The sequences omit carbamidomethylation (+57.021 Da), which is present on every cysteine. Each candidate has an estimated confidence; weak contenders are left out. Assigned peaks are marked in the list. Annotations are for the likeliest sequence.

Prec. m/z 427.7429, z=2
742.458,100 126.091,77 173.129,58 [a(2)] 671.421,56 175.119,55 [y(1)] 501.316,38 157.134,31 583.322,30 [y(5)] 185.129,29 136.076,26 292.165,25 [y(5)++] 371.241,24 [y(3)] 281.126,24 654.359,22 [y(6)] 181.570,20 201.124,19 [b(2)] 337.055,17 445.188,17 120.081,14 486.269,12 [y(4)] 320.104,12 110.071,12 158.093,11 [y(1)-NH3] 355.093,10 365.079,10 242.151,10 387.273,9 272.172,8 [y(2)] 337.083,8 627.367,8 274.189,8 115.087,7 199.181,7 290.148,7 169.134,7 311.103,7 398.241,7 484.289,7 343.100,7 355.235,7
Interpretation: SIAPDVPR
Confidence in the match: 99%
Other candidates: none
Chemical formula: C37H63N11O12
Calculated mass: 853.4658 Da
Source protein: Sister chromatid cohesion protein PDS5 (PDS5, Q04264)
Position in protein: 865-872
Taxon: Saccharomyces cerevisiae
Measured neutral mass: 853.471 Da
Residues the ladder does not order: S1-I2

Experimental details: The origin of the sample is Saccharomyces cerevisiae. Conditions of this sample: material: cells; medium: medium lacking leucine and uracil. Protease: trypsin. Recorded with HCD fragmentation (instrument: Orbitrap Eclipse).